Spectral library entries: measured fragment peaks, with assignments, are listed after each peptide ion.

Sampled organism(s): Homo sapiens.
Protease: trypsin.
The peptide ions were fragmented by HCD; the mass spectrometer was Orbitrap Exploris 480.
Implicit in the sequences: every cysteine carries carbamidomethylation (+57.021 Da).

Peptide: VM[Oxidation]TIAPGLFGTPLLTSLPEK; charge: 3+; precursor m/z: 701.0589
120.081,100.0[immonium F] 136.076,12.5 147.113,14.3[y1] 166.086,27.2 183.149,23.2[internal PL-CO] 211.144,18.9[internal PL] 247.110,21.4[b2] 288.144,10.7
324.228,13.0[internal PLL] 335.671,11.1 373.207,54.9[y3] 449.262,12.3 487.285,10.6 499.804,14.5 514.268,13.7[b5-H2O] 543.012,10.3
555.295,12.2 569.328,11.9[y11-H2O 2+] 607.383,16.7 674.378,27.5[y6] 686.352,24.6[b7] 776.441,22.6[y15-H2O 2+] 787.461,34.1[y7] 799.437,33.6[b8]
885.368,13.9 900.530,13.0[y8] 997.593,64.9[y9] 1155.668,13.9[y11] 1180.765,18.3
Estimated confidence: 99%